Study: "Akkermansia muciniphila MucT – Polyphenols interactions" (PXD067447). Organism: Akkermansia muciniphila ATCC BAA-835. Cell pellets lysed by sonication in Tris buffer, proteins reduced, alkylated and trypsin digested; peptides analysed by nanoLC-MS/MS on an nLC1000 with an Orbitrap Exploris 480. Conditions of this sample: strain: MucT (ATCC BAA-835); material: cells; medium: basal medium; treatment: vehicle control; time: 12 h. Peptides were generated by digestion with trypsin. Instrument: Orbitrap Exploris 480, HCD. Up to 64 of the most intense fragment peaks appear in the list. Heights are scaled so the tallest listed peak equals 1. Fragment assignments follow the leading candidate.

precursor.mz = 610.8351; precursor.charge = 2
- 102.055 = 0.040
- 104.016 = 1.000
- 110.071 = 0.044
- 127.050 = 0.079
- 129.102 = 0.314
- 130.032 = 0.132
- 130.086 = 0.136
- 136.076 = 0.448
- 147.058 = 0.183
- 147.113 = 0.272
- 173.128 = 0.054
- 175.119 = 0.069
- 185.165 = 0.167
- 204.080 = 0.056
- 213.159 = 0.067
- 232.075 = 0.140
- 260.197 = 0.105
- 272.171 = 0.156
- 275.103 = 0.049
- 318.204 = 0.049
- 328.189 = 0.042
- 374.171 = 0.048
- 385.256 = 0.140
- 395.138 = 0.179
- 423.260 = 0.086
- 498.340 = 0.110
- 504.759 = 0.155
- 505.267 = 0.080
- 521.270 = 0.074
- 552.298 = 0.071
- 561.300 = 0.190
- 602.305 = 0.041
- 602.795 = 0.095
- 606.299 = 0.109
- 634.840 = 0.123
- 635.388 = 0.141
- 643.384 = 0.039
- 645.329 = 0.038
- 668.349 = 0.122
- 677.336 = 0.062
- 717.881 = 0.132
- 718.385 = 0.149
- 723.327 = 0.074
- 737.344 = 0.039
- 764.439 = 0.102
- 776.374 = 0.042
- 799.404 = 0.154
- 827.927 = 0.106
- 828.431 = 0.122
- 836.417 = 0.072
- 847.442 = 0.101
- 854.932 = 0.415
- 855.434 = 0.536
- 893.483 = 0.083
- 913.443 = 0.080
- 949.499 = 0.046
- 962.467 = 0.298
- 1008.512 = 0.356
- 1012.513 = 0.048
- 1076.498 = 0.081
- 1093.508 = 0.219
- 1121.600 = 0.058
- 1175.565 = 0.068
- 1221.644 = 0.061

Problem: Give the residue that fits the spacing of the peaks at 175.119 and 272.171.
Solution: Gap: 97.052 | Match: proline (P) | Residue mass: 97.053

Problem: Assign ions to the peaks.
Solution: 102.055 -> E immonium, 110.071 -> H immonium, 175.119 -> y1, 185.165 -> a2, 213.159 -> b2, 272.171 -> y2, 318.204 -> y5++, 328.189 -> b3, 385.256 -> y3, 498.340 -> y4, 504.759 -> y8++, 552.298 -> y9-H2O++, 561.300 -> y9++, 723.327 -> b6, 764.439 -> y6, 836.417 -> b7, 893.483 -> y7, 949.499 -> b8, 1008.512 -> y8, 1121.600 -> y9

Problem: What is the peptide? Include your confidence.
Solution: VLDEEHIIPR (0.99)
Likely co-fragmented peptide: KMDQLSSWAR, charge 2, m/z 611.31; its peaks: 606.299 -> y5, 847.442 -> y7, 962.467 -> y8, 1093.508 -> y9